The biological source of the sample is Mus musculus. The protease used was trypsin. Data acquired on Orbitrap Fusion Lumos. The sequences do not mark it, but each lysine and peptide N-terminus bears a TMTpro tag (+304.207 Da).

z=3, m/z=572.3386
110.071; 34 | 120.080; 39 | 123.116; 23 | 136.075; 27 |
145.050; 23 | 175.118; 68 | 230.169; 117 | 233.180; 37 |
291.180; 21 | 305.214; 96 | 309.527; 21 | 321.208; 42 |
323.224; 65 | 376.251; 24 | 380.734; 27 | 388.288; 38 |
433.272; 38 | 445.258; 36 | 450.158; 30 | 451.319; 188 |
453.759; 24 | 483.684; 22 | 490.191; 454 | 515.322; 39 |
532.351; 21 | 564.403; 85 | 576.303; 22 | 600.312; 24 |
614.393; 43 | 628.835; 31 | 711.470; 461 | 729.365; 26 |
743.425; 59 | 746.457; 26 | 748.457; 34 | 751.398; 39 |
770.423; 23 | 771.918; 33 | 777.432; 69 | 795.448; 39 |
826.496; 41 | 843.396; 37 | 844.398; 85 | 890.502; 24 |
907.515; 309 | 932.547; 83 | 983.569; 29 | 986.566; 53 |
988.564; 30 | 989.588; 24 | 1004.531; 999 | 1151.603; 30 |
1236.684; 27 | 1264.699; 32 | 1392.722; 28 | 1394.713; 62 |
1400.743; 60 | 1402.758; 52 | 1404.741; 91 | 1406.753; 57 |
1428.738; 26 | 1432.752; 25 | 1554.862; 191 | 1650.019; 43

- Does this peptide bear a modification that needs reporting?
  Yes, report deamidation on N6.

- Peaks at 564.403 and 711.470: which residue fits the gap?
  Between the peaks lies a gap of 147.067, matching phenylalanine (F), for which the residue mass is 147.068.

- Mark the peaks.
  451.319 y1 +K | 564.403 y2 +L | 711.470 y3 +F | 826.496 y4 +N(deam) | 376.251 b1 +A | 532.351 b2 +R | 380.734 b4++ +VE | 445.258 b5++ +E | 1004.531 b6 +N(deam) | 1151.603 b7 +F | 576.303 b7++ | 515.322 b2-NH3 | 614.393 b3-NH3 | 120.080 F immonium | 305.214 tag ion

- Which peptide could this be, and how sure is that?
  1. ARVEEN(deam)FLK [0.99]

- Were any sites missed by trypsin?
  1 in total, after R2.

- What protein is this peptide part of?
  PAT complex subunit CCDC47 (Ccdc47, Q9D024), residues 411 to 419.

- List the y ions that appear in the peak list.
  y1, y2, y3 and y4.

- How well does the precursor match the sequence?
  We calculate m/z 572.3376, so the error is +1.7 ppm.